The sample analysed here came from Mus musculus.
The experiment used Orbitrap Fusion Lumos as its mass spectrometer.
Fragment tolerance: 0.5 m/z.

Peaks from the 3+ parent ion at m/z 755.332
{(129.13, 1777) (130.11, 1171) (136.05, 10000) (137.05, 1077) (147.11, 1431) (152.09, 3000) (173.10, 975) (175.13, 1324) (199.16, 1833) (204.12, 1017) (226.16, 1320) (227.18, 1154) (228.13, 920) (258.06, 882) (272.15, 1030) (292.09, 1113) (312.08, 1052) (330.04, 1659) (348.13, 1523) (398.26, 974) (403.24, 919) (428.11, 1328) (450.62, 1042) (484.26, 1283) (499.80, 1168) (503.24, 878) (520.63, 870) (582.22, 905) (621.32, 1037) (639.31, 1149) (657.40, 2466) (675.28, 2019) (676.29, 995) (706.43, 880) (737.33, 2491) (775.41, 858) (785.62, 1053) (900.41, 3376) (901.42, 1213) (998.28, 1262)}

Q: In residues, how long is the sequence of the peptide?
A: A total of 19 residues.

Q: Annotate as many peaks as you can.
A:
147.11	y1
204.12	y2
998.28	y9
499.80	y9^2
484.26	b4
775.41	b6
129.13	y1-H2O
503.24	y5-H3PO4
675.28	y7-H3PO4
900.41	y9-H3PO4
199.16	a2
136.05	immonium Y
676.29	y7-H3PO4 M+1

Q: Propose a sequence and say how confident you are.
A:
* ILQEYQVQYTPQGDS(+79.97)DDGK, probability 99%

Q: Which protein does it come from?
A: Glutaminase kidney isoform, mitochondrial (Gls, D3Z7P3), residues 643 to 661.

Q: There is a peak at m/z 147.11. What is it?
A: Ion y1 is the peak at m/z 147.11: the last residue (K), charge 1+.

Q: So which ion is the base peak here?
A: The peak at m/z 136.05 is immonium Y: the immonium ion of tyrosine.

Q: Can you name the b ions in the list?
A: b4 and b6.